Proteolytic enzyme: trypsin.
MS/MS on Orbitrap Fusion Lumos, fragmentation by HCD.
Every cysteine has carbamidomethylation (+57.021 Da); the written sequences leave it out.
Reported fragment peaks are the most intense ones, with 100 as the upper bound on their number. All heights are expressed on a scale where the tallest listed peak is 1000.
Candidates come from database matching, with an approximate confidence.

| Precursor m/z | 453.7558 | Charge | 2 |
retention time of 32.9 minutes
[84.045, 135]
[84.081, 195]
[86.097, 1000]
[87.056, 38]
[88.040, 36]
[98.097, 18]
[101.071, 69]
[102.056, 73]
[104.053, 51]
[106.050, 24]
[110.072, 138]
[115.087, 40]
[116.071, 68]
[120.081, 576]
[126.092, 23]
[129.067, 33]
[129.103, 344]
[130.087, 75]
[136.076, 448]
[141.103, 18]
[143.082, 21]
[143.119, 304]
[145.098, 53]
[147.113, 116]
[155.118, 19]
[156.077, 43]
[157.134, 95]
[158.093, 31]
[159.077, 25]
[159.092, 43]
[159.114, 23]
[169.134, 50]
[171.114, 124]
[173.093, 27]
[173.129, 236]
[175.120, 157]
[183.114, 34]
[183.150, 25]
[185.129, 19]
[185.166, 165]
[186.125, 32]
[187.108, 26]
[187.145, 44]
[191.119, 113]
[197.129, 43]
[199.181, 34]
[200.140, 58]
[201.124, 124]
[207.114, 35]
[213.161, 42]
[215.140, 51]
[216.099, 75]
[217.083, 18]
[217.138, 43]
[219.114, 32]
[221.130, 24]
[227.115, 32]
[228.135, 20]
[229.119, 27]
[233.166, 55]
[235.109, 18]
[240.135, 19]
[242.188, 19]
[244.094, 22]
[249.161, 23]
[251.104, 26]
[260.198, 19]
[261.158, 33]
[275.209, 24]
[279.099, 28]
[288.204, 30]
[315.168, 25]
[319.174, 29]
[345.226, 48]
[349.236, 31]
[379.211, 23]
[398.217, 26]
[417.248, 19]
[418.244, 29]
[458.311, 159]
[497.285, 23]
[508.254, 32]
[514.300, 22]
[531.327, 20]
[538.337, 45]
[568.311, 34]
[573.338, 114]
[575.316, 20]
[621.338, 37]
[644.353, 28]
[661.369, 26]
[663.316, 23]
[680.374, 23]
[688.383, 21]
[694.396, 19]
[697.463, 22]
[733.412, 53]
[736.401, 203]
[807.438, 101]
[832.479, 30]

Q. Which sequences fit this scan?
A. VAYDLGLR
Assignment confidence: 99%

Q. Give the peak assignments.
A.
m/z 86.10: imm(L/I)
m/z 88.04: imm(D)
m/z 136.08: imm(Y)
m/z 143.12: a(2)
m/z 158.09: y(1)-NH3
m/z 171.11: b(2)
m/z 175.12: y(1)
m/z 288.20: y(2)
m/z 345.23: y(3)
m/z 458.31: y(4)
m/z 573.34: y(5)
m/z 736.40: y(6)
m/z 807.44: y(7)
Probably mixed in: AAAKPVPVLEGFR (3+), giving b(2) 143.08, y(3) 379.21, y(4) 508.25, b(6) 538.34, y(5) 621.34